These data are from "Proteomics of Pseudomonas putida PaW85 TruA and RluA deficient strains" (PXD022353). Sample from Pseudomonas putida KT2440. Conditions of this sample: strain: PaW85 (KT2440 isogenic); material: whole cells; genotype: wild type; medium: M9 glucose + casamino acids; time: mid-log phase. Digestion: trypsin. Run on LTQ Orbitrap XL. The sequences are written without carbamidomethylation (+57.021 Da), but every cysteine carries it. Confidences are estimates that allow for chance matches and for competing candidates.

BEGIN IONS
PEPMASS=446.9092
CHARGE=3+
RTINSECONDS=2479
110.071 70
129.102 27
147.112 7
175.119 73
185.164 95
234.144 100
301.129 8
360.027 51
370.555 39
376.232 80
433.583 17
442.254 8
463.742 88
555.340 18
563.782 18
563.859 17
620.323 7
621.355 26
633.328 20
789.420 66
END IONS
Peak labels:
110.071: imm(H)
175.119: y1
185.164: a2
463.742: y9++
563.782: y11++
620.323: y12++
633.328: y6
789.420: y8
Candidate: VIAEHGVANATTR, firm, 99%
PTMs: none
Precursor mass error: +0.5 ppm
Matched intensity: 52%
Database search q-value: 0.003
Taxon: Pseudomonas putida
Observed mass: 1337.706 Da